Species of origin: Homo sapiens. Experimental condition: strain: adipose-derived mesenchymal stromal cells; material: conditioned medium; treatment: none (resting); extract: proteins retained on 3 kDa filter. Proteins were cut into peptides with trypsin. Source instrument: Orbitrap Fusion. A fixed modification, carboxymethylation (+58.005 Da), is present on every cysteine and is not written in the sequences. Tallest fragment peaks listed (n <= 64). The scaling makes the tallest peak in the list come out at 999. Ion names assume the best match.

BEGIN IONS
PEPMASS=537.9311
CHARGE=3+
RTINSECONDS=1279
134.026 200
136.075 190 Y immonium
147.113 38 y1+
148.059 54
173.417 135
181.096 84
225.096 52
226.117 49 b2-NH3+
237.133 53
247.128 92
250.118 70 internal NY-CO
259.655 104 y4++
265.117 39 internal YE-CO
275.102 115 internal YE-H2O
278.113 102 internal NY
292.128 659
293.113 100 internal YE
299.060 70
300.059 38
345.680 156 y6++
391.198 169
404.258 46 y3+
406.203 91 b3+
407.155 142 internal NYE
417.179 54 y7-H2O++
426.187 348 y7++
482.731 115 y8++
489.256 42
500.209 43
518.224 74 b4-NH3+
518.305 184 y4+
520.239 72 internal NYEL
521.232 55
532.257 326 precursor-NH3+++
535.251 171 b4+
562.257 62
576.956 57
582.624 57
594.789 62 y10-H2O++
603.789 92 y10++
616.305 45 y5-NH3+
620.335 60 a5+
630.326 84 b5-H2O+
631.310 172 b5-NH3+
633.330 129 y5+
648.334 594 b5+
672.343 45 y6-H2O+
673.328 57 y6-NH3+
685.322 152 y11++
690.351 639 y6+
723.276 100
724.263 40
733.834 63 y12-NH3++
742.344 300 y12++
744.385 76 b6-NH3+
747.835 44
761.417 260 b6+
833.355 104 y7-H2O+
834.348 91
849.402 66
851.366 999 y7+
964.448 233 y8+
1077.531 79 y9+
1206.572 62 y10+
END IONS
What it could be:
  KNYELLCGDNTRK (prob. 99%)
Mods: only the fixed ones | Calculated mass: 1610.7723 Da | Error: -0.5 ppm | Cleavages seen: 11 of 12 | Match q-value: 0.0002 | Source protein: Serotransferrin (TF, Q29443) | Protein positions: 244-256 | Protein's organism: Bos taurus | Measured neutral mass: 1610.771 Da | Order not fixed by the main ion series: T11-R12